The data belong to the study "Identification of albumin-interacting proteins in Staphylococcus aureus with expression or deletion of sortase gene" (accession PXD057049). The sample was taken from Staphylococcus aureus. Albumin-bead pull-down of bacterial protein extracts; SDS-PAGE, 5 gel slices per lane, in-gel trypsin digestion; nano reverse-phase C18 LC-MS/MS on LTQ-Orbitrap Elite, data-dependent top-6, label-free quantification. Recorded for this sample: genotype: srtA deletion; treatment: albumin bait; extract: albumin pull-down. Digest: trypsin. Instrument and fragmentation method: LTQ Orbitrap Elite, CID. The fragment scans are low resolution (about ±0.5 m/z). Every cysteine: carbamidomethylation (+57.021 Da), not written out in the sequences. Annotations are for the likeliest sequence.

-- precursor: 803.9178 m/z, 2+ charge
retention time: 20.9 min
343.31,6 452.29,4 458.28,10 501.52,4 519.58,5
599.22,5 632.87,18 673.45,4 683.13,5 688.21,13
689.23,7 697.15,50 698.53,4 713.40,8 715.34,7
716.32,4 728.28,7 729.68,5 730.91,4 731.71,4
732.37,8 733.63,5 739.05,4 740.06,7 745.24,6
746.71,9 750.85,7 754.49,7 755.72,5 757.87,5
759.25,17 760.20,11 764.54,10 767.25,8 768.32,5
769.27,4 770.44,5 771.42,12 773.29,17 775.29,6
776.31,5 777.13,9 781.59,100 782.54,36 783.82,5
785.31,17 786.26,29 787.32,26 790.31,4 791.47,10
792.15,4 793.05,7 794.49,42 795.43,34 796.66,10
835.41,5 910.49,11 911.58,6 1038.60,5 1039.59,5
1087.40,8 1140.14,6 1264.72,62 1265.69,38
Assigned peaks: no ion series assigned
Best candidate: not identified
Precursor neutral mass: 1605.821 Da